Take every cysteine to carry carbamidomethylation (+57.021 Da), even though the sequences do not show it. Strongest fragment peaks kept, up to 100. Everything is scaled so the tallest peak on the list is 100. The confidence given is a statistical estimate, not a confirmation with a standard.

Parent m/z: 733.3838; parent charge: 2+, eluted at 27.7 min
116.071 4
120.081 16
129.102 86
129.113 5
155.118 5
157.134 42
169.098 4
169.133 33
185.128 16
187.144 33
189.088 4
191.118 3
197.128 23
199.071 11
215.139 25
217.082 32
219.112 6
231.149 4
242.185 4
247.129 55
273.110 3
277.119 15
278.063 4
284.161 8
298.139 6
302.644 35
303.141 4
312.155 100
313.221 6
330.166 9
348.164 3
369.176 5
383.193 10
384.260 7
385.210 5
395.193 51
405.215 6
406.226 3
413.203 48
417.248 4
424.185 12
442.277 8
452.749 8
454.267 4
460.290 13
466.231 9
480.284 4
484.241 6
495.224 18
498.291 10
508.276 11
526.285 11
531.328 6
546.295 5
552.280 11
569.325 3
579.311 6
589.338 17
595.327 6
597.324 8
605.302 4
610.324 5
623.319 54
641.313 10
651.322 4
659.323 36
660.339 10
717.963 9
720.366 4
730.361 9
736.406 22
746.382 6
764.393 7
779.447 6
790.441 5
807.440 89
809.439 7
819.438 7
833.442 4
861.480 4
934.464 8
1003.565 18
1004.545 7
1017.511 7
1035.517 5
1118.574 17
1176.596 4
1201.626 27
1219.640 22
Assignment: AIKFEFAPVDTID - 99%
Formula: C69H104N14O21
Mass error: +2.0 ppm
Share of listed intensity explained: 50%
Backbone bonds with an ion: 10 of 12
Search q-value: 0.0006
Measured neutral mass: 1464.753 Da
Matched peaks: PVD internal = 312.155 | b7 = 807.440 | y2 = 247.129 | PVDT internal = 413.203 | a2 = 157.134 | y6 = 659.323 | b11-H2O = 1201.626 | b11 = 1219.640 | b6 = 736.406 | b9 = 1003.565 | FEFA internal = 495.224 | b10 = 1118.574 | b5 = 589.338 | b2 = 185.128 | Imm-F = 120.081 | b4 = 460.290 | FEF internal = 424.185 | PVDTI internal = 526.285 | KFEF internal = 552.280 | y11²⁺ = 641.313 | APVD internal = 383.193 | y7 = 730.361 | y3-H2O = 330.166 | b4-H2O = 442.277 | b8²⁺ = 452.749 | a7 = 779.447 | KFE internal = 405.215 | b3 = 313.221 | b11²⁺ = 610.324

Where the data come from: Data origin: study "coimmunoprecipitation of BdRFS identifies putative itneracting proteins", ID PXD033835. Sample from Brachypodium distachyon. Sample conditions: material: leaf; health: healthy; extract: co-immunoprecipitation eluate, in-gel trypsin digest. Protease: trypsin. The fragmentation method was HCD, and the measurements were made on Q Exactive HF.